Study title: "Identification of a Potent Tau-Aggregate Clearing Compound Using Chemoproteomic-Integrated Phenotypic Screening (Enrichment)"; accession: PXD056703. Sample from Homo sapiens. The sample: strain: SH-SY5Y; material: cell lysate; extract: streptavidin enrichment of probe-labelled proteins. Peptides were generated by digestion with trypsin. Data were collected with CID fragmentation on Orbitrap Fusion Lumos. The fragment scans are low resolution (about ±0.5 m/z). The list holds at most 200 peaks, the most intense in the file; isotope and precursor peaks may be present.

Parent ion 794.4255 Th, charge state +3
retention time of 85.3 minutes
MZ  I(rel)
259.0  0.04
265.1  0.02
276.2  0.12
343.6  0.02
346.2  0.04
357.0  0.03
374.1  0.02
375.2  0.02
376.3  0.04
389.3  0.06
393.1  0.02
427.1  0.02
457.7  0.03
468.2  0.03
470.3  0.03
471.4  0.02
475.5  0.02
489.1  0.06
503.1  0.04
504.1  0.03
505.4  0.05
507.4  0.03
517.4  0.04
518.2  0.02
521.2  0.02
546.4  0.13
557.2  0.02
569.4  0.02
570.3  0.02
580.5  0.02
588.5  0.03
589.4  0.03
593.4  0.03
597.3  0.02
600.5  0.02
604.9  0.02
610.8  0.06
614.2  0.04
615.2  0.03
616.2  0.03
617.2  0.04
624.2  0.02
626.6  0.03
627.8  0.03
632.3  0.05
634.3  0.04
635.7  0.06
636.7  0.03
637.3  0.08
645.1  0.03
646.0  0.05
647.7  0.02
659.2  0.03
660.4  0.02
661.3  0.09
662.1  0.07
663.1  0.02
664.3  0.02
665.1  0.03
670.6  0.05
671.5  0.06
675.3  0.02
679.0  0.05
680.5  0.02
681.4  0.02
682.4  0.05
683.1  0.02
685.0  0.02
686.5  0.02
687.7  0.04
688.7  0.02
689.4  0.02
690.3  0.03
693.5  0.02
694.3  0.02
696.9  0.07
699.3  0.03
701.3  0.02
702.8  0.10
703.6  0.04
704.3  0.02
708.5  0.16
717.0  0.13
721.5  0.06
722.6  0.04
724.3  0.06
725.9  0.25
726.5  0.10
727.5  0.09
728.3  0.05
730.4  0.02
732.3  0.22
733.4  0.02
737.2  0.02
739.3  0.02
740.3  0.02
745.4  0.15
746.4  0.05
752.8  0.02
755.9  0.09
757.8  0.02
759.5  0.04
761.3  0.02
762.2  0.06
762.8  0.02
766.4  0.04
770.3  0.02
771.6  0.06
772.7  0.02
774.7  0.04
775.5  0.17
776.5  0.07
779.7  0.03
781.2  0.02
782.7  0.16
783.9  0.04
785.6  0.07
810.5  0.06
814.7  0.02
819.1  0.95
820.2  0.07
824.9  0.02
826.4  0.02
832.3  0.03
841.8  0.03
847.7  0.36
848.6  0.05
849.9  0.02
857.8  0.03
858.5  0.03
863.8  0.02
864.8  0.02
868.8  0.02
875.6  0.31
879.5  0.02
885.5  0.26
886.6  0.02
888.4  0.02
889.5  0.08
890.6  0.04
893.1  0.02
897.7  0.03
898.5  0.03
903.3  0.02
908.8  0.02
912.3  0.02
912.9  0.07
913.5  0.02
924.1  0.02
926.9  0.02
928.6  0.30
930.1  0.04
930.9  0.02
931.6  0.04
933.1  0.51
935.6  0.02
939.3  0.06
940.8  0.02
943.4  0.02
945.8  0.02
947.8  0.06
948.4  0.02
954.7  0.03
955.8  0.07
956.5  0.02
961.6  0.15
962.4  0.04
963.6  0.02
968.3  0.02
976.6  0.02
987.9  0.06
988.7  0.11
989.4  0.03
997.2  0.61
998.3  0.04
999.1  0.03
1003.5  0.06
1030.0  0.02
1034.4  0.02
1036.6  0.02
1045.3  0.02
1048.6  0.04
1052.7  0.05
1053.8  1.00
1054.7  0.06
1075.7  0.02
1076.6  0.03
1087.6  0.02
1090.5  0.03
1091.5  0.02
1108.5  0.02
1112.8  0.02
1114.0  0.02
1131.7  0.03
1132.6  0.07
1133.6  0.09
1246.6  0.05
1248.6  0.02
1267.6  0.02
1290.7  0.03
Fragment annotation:
376.3	y1 +K(tmt)
661.3	y7 2+
725.9	y8 2+ +E
775.5	y9 2+ +V
819.1	y10 2+ +S
875.6	y11 2+ +I
933.1	y12 2+ +D
997.2	y13 2+ +Q
1053.8	y14 2+ +I
702.8	y14 3+
276.2	b2 +FQ
389.3	b3 +I
632.3	b5 +QD
745.4	b6 +I
931.6	b8 +SV
1290.7	b11 +ETE
717.0	y8-H2O 2+
546.4	y5 2+ or y10 3+
746.4	b6 13C
Candidate: FQIQDISVETEDNK(tmt)EK(tmt), 99%
PTMs: a TMT 6/10/11-plex tag on K14 and a TMT 6/10/11-plex tag on K16
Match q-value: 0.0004